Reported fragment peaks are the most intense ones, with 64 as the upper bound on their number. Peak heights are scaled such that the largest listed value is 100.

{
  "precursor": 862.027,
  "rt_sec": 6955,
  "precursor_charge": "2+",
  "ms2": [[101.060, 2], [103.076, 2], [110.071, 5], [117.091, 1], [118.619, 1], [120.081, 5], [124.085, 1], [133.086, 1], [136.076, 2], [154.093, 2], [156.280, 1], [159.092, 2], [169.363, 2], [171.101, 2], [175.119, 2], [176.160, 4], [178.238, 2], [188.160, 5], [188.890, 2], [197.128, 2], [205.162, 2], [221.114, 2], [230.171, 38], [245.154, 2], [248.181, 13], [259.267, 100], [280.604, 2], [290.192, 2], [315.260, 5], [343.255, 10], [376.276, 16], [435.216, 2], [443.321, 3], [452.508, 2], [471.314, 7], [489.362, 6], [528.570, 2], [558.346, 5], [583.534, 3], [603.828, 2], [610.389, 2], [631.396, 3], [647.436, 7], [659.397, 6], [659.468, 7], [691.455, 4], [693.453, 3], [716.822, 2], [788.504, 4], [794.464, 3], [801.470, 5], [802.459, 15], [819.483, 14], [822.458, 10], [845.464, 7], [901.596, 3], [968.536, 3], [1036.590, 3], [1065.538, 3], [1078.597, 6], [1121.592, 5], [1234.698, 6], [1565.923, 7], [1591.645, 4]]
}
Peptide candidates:
1) (+229.16)-LQSTYIEGLLK(+229.16): 99%
Monoisotopic mass: 1722.0333 Da | Share of listed intensity explained: 33% | Cleavages seen: 9 of 10 | Protein: DNA polymerase I (polA, O34996) | Species: Bacillus subtilis | Order not shown by the fragments: G8-L9
Annotated peaks:
* 136.076 = imm(Y)
* 230.171 = whole tag
* 315.260 = a1
* 343.255 = b1
* 376.276 = y1
* 443.321 = a2
* 471.314 = b2
* 489.362 = y2
* 558.346 = b3
* 631.396 = a4
* 659.397 = b4
* 659.468 = y4
* 788.504 = y5
* 794.464 = a5
* 822.458 = b5
* 901.596 = y6
* 1234.698 = b9

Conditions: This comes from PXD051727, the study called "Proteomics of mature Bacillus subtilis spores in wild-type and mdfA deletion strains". In terms of species, the sample is from Bacillus subtilis PY79. Conditions of this sample: strain: PY79; material: mature spores; extract: high pH reversed-phase peptide fraction; fraction: 6. Peptides were produced with trypsin as the protease. Instrument | Orbitrap Fusion.